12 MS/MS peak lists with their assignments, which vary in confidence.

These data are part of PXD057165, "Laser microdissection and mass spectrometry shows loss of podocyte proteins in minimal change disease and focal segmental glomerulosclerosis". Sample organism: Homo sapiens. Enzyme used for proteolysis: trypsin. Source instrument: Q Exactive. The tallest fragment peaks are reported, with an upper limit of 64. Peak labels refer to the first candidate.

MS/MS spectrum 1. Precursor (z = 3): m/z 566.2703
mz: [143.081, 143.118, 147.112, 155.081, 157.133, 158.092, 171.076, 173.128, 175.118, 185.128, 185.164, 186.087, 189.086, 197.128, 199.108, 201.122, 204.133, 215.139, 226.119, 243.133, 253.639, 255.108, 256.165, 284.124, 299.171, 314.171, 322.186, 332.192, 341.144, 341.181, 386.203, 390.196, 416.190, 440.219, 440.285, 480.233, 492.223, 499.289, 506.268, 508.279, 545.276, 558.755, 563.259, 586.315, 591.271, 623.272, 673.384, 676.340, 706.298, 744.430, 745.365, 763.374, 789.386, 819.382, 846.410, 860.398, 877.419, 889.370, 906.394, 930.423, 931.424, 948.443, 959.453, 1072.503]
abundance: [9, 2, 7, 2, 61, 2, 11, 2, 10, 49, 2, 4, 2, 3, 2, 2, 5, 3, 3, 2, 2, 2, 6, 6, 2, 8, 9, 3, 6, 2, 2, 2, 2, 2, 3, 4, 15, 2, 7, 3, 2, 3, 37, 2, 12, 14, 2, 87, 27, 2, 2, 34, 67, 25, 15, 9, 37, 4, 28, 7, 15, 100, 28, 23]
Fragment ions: no assignments
Putative IDs: no reliable match

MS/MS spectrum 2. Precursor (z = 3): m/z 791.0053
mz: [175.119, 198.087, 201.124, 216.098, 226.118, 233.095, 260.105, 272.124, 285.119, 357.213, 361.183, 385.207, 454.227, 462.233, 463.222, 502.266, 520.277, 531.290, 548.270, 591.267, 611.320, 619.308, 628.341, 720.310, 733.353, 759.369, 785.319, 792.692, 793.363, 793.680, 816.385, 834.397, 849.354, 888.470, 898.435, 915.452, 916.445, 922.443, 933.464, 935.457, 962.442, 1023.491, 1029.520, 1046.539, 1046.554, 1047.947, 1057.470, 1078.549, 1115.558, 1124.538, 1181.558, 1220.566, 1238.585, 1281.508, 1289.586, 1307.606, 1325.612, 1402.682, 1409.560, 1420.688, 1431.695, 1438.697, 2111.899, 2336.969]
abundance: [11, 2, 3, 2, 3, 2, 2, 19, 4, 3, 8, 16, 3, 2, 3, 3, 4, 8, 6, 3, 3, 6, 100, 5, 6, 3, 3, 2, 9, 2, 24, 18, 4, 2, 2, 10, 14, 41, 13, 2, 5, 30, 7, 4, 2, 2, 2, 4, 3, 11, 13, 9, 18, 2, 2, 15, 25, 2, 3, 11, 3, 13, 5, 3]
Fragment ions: 175.12 [y1]; 462.23 [y4]; 591.27 [y5]; 720.31 [y6]; 849.35 [y7]; 962.44 [y8]; 2111.90 [y17]; 260.11 [b2]; 1281.51 [b10]; 1409.56 [b11]; 1047.95 [y17-NH3 2+]; 785.32 [parent-NH3 3+]
Putative IDs:
1. MQQNIQELEEQLEEEESAR with a calcium ion in place of two protons (+37.947 Da); the site is not settled - weak, 40%
2. something unlisted - weak, 60%

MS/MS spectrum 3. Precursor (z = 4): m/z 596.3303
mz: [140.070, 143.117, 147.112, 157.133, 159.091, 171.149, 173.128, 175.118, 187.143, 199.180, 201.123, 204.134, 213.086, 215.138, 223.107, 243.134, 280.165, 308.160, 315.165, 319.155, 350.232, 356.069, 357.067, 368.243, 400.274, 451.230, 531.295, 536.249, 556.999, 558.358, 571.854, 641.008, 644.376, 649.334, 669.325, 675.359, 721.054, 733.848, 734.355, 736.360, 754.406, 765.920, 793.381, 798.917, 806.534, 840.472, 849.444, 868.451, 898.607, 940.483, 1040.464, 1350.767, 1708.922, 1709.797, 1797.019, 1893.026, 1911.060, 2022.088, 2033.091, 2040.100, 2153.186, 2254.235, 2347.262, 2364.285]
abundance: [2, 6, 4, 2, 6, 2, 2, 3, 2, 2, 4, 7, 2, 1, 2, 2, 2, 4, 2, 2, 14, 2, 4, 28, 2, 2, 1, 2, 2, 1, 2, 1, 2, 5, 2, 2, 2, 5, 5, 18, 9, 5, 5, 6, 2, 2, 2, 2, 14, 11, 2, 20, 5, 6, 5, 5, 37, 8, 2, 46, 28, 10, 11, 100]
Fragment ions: 147.11 [y1]; 204.13 [y2]; 558.36 [y5]; 400.27 [y7 2+]; 898.61 [y8]; 1797.02 [y16]; 1911.06 [y17]; 2040.10 [y18]; 2153.19 [y19]; 2254.24 [y20]; 315.17 [y3-NH3]; 2022.09 [y18-H2O]; 213.09 [b2-NH3]; 1040.46 [b9-NH3]; 669.33 [b12-H2O 2+]; 733.85 [b13-H2O 2+]; 2033.09 [b18-H2O]; 734.36 [b13-H2O 2+ isotope]
Putative IDs:
1. QTLENERGELANEVK(me)VLLQGK - strong, 85%
2. something unlisted - very weak, 15%

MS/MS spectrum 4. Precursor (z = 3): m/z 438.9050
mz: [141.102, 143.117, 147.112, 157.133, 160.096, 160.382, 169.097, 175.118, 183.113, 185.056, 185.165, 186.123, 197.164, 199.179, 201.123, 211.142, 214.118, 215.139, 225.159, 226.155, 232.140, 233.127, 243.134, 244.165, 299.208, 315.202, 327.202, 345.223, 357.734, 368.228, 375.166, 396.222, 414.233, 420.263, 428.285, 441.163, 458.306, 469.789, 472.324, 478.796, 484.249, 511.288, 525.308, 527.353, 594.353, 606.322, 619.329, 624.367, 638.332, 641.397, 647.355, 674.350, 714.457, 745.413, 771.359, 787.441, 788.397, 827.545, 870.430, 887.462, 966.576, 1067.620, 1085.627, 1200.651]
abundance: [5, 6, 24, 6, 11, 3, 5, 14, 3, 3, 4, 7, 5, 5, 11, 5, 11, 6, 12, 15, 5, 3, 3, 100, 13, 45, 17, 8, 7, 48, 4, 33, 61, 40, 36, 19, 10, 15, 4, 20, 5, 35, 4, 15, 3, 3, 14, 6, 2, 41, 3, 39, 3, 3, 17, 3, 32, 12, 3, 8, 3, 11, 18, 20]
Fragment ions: 175.12 [y1]; 232.14 [y2]; 345.22 [y3]; 458.31 [y4]; 714.46 [y6]; 357.73 [y6 2+]; 827.55 [y7]; 478.80 [y8 2+]; 1085.63 [y9]; 1200.65 [y10]; 469.79 [y8-H2O 2+]; 1067.62 [y9-H2O]
Putative IDs:
1. NDEELNK(me)LLGR - strong, 85%
2. something unlisted - very weak, 15%

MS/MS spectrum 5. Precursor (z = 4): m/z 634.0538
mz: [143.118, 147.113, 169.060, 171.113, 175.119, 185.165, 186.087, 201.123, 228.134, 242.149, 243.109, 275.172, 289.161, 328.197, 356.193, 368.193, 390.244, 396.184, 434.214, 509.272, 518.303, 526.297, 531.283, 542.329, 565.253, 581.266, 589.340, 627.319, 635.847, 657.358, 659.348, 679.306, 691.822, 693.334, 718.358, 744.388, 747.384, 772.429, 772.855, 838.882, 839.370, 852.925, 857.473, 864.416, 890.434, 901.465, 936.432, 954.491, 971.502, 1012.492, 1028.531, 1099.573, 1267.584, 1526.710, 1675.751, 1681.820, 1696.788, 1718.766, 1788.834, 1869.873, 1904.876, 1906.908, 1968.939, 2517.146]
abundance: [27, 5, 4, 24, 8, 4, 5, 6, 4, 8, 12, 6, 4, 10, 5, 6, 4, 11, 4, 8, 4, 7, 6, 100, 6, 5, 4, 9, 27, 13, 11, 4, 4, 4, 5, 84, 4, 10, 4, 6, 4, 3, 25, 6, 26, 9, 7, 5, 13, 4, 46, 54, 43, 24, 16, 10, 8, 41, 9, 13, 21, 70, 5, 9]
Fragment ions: 175.12 [y1]; 390.24 [y3]; 518.30 [y4]; 589.34 [y5]; 890.43 [y8]; 772.86 [b14 2+]
Putative IDs:
1. (+26)-HQGVMVGMGQKDSYVGDEAQSKR - very weak, 30%
2. something unlisted - moderate, 70%

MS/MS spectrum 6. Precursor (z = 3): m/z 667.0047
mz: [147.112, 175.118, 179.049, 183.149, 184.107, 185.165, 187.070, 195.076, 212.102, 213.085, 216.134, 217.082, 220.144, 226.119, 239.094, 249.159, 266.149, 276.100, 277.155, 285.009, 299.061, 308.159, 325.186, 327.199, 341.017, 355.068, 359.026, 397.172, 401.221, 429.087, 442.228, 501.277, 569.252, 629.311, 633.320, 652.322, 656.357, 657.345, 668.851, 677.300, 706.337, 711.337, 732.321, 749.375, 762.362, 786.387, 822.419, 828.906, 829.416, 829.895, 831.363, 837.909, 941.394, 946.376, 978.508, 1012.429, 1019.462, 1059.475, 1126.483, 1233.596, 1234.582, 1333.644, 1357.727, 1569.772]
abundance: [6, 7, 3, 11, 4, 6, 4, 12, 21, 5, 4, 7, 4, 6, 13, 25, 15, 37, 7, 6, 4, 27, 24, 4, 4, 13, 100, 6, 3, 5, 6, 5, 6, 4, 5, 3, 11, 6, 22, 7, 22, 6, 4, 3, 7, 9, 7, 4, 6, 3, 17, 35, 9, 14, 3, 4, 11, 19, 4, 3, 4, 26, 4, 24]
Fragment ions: 633.32 [y6]; 762.36 [y7]; 1019.46 [y9]; 1233.60 [y11]; 837.91 [y15 2+]; 212.10 [b2]; 325.19 [b3]; 217.08 [y2-H2O]; 828.91 [y15-H2O 2+]; 195.08 [b2-NH3]; 308.16 [b3-NH3]; 749.38 [b7-NH3]; 184.11 [a2]; 442.23 [internal PSKE]; 656.36 [internal PSKETI]; 829.42 [y15-H2O 2+ isotope]
Putative IDs:
1. NPLPSKETIEQEK(me)QAGES - weak, 40%
2. something unlisted - weak, 60%

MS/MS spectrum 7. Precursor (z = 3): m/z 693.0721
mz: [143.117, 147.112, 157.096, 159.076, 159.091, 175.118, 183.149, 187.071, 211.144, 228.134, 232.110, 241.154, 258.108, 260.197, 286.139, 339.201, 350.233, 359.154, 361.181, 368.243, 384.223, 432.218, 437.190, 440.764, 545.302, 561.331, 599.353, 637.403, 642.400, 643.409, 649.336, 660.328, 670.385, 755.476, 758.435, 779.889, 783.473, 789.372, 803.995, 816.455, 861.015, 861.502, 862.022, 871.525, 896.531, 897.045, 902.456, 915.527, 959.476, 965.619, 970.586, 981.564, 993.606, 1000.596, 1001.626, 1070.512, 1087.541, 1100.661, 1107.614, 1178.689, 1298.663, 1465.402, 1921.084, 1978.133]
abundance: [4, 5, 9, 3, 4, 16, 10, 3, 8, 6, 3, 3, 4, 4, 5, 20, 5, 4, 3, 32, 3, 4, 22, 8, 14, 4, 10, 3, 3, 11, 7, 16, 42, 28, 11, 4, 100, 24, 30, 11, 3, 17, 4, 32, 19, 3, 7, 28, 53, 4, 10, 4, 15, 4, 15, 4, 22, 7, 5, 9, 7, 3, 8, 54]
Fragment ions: 147.11 [y1]; 260.20 [y2]; 643.41 [y6]; 758.44 [y7]; 871.53 [y8]; 970.59 [y9]; 755.48 [y13 2+]; 804.00 [y14 2+]; 861.02 [y15 2+]; 896.53 [y16 2+]; 1921.08 [y17]; 1978.13 [y18]; 157.10 [b2]; 286.14 [b3]; 1107.61 [b10]; 361.18 [b7-NH3 2+]; 545.30 [b10-H2O 2+]; 258.11 [internal GEA]; 384.22 [internal ALQA]; 637.40 [internal PK(ac)LQK]; 143.12 [immonium K(ac)]
Putative IDs:
1. VGEANPK(ac)LQKVLDALQAIK - weak, 45%
2. VGEANPKLQK(ac)VLDALQAIK - weak, 40%
Positional isomers that this scan does not fully resolve.

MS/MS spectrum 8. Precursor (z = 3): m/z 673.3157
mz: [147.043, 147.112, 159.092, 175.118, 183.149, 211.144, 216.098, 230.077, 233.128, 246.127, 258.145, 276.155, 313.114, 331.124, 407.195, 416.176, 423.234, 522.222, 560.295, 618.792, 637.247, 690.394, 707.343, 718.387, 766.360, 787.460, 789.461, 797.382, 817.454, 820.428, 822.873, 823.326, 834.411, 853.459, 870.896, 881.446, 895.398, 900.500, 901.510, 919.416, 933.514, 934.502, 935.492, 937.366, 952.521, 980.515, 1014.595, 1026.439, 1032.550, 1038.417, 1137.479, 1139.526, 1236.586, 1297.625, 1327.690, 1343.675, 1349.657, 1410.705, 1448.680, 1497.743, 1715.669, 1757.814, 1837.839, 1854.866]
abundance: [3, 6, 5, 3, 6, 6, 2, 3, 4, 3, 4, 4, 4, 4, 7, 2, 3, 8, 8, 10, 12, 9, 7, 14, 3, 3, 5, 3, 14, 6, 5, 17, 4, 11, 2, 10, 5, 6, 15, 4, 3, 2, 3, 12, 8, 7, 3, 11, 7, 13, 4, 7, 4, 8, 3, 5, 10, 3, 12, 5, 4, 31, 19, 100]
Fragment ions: 147.11 [y1]; 276.16 [y2]; 407.20 [y3]; 522.22 [y4]; 637.25 [y5]; 823.33 [y6]; 937.37 [y7]; 1038.42 [y8]; 822.87 [y13 2+]; 1757.81 [y14]; 1854.87 [y15]; 980.52 [b8]; 258.15 [y2-H2O]; 870.90 [y14-NH3 2+]; 1837.84 [y15-NH3]; 919.42 [y15-NH3 2+]; 233.13 [a2]; 952.52 [a8]; 183.15 [internal PI-CO]; 211.14 [internal PI]; 216.10 [internal TN]; 159.09 [immonium W]
Putative IDs:
1. YPIEH(cam)GIITNWDDMEK - weak, 40%
2. (cam)-YPIEHGIITNWDDMEK - very weak, 25%
3. something unlisted - very weak, 35%
Positional isomers that this scan does not fully resolve.

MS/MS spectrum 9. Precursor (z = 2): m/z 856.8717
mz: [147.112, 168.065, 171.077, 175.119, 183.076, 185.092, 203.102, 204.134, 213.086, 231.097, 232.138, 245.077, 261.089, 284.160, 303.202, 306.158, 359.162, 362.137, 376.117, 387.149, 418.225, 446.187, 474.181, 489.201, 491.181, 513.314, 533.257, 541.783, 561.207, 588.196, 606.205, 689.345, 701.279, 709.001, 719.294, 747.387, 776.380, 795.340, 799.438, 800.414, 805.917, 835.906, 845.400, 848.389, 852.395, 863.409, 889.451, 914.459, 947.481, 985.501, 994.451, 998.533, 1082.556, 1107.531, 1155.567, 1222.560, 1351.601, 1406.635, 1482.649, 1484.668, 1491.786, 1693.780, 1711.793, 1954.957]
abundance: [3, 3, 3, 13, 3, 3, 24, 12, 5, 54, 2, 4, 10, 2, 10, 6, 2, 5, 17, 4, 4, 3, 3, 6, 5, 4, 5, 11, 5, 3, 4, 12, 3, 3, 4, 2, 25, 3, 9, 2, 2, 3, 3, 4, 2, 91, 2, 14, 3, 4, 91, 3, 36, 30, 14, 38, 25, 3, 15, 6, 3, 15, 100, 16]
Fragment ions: 147.11 [y1]; 204.13 [y2]; 303.20 [y3]; 418.23 [y4]; 533.26 [y5]; 689.35 [y6]; 776.38 [y7]; 863.41 [y8]; 994.45 [y9]; 1107.53 [y10]; 1222.56 [y11]; 1351.60 [y12]; 1482.65 [y13]; 231.10 [b2]; 362.14 [b3]; 491.18 [b4]; 606.21 [b5]; 719.29 [b6]; 845.40 [y8-H2O]; 213.09 [b2-H2O]; 588.20 [b5-H2O]; 701.28 [b6-H2O]; 203.10 [a2]; 245.08 [internal ED]; 261.09 [internal EM]; 376.12 [internal MED]; 387.15 [internal K(fo)DD]; 446.19 [internal SSK(fo)D]; 474.18 [internal SK(fo)DD]; 489.20 [internal MEDL]
Putative IDs:
1. TEMEDLMSSK(fo)DDVGK - strong, 90%

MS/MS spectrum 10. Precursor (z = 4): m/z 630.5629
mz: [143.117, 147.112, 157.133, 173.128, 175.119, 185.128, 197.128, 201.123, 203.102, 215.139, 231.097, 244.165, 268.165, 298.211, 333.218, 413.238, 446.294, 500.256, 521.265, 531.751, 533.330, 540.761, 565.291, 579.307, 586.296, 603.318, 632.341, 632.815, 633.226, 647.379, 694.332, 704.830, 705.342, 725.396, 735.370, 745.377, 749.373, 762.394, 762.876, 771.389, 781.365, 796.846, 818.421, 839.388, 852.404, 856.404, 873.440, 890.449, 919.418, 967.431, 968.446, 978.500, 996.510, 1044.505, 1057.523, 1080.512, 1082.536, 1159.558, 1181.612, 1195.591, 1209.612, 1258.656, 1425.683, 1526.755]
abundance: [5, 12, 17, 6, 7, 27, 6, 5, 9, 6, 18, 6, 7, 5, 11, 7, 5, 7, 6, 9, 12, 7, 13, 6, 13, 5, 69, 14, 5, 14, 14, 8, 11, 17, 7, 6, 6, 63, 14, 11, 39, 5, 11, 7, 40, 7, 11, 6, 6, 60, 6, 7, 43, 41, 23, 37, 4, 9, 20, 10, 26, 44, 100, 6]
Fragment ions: 147.11 [y1]; 333.22 [y3]; 446.29 [y4]; 533.33 [y5]; 647.38 [y6]; 762.39 [y7]; 890.45 [y8]; 1209.61 [y21 2+]; 231.10 [b2]; 771.39 [b7]; 215.14 [y4-NH3 2+]; 745.38 [y7-NH3]; 873.44 [y8-NH3]; 203.10 [a2]
Putative IDs:
1. TEIDKPSQM(cam)QVTDVQDNSISVK - weak, 50%
2. TEIDKPSQMQVTD(cam)VQDNSISVK - very weak, 15%
3. TEIDK(cam)PSQMQVTDVQDNSISVK - very weak, 10%
4. something unlisted - very weak, 25%
Positional isomers that this scan does not fully resolve.

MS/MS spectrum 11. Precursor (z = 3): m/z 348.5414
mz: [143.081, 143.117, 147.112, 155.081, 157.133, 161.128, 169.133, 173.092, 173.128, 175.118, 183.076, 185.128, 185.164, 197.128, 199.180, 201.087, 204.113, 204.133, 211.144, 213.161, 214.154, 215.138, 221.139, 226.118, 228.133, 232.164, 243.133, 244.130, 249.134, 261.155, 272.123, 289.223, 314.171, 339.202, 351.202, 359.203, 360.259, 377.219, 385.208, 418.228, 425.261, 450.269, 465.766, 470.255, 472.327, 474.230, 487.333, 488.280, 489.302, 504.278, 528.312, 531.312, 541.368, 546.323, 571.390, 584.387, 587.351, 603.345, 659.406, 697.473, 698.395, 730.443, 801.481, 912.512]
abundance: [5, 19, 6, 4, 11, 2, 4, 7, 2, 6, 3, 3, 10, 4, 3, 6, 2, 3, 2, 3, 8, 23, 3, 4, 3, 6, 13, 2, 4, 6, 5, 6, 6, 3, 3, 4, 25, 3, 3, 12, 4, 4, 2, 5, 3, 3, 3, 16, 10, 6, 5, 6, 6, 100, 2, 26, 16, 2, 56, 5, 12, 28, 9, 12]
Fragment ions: 147.11 [y1]; 289.22 [y2]; 360.26 [y3]; 489.30 [y4]; 546.32 [y5]; 659.41 [y6]; 730.44 [y7]; 801.48 [y8]; 465.77 [y9 2+]; 243.13 [b2]; 314.17 [b3]; 385.21 [b4]; 528.31 [y5-H2O]; 912.51 [y9-H2O]; 215.14 [a2]; 143.08 [internal AA]; 157.13 [internal AL-CO]; 173.09 [internal EA-CO]; 183.08 [internal EA-H2O]; 185.13 [internal AL]; 201.09 [internal EA]; 214.15 [internal AK(me)]; 272.12 [internal EAA]
Putative IDs:
1. LEAALGEAK(me)K - weak, 60%
2. LEAALGEAKK(me) - very weak, 30%
Positional isomers that this scan does not fully resolve.

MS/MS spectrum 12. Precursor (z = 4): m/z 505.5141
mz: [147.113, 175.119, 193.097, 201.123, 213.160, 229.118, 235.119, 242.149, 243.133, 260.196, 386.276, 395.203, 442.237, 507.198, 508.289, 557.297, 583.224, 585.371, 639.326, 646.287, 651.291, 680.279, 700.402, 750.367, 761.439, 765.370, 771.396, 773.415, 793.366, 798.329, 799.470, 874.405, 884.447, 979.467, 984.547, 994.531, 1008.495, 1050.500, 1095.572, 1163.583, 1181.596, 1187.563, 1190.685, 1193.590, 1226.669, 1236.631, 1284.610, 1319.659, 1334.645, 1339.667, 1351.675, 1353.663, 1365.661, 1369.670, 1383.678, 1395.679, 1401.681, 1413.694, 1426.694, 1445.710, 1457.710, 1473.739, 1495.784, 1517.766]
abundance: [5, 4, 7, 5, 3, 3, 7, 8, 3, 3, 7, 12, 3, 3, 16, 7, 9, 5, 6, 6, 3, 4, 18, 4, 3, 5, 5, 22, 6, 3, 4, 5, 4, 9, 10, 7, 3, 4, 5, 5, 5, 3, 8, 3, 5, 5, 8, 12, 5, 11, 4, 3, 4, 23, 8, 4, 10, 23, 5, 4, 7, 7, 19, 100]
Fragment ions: 147.11 [y1]; 386.28 [y3]; 585.37 [y5]; 700.40 [y6]; 799.47 [y7]; 984.55 [y9]; 557.30 [y10 2+]; 1226.67 [y11]; 583.22 [b5]; 680.28 [b6]; 793.37 [b7]; 1095.57 [y10-H2O]; 765.37 [a7]
Putative IDs:
1. GEC(cam)HVPILEANVDAQPK(me)K - strong, 85%
2. something unlisted - very weak, 15%